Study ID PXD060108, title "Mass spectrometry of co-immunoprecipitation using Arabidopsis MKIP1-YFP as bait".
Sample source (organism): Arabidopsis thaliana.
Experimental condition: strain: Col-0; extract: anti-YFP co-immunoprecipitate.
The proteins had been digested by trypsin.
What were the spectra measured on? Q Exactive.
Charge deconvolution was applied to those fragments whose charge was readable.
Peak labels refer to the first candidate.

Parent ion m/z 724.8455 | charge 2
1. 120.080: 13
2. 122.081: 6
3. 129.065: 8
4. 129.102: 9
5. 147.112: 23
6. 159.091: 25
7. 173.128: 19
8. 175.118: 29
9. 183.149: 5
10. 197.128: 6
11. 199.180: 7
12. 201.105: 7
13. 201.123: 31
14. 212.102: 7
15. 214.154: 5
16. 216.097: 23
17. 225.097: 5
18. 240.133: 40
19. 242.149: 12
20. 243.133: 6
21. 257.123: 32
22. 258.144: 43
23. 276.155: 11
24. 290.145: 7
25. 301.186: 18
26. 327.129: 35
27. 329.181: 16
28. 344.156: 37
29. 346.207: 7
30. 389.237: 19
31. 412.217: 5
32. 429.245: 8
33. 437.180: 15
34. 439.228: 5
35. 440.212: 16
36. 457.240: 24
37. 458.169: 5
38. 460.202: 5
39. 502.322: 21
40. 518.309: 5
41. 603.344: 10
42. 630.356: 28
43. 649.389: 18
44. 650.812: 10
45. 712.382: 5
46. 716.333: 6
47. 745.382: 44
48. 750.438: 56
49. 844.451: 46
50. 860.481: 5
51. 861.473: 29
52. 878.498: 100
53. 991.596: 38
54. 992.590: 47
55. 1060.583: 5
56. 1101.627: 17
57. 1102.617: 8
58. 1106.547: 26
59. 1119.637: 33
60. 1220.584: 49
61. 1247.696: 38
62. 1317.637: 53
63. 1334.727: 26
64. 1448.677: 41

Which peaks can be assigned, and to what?
y(1) +R 175.118; y(2) +D 290.145; y(5) +NLI 630.356; y(6) +D 745.382; y(7) +V 844.451; y(9) +DF 1106.547; y(10) +N 1220.584; y(11) +P 1317.637; b(4) 458.169; y(11)-NH3²⁺ 650.812; a(2) 201.105; p-NH3²⁺ 716.333; p 1448.677; internal PND 327.129; immonium F 120.080

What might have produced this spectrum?
MPNDFVDNLIDR (firm, 99%)

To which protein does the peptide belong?
Protein argonaute 2 (AGO2, Q9SHF3), residues 605 to 616; the same sequence is also encoded elsewhere (other genes: 4).